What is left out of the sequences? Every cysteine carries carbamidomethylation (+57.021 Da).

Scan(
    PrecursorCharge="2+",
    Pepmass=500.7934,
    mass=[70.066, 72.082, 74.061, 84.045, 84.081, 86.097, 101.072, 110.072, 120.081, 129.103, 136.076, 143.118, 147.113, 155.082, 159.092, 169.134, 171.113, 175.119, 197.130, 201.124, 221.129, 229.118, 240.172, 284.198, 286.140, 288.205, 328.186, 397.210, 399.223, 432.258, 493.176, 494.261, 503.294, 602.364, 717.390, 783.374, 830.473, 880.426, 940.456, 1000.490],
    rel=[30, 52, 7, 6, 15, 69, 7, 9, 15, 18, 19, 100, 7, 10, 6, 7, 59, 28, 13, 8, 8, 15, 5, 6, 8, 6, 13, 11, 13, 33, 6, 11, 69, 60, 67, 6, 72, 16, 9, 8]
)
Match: AVLDVAGTVR, probability 0.99
PTMs: none
Mass error: +1.0 ppm
Matched intensity: 74%
Order not fixed by the main ion series: A1-V2, G7-V9
Explained peaks:
175.119  y1
432.258  y4
503.294  y5
602.364  y6
717.390  y7
830.473  y8
171.113  b2
284.198  b3
399.223  b4
143.118  a2
201.124  int. TV
229.118  int. LD
286.140  int. DVA
328.186  int. VLD
72.082  imm V
74.061  imm T
86.097  imm L/I

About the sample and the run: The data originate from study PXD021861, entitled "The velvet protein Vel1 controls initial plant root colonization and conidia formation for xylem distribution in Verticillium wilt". The sample was sourced from Verticillium dahliae JR2. Sample details: strain: JR2; material: mycelium; medium: potato dextrose medium; time: 72 h growth; extract: GFP-Trap affinity pull-down. Proteolysis was carried out with trypsin. Mass spectrometer used: Q Exactive HF. Where isotope peaks gave a fragment's charge, it was converted to its singly charged m/z.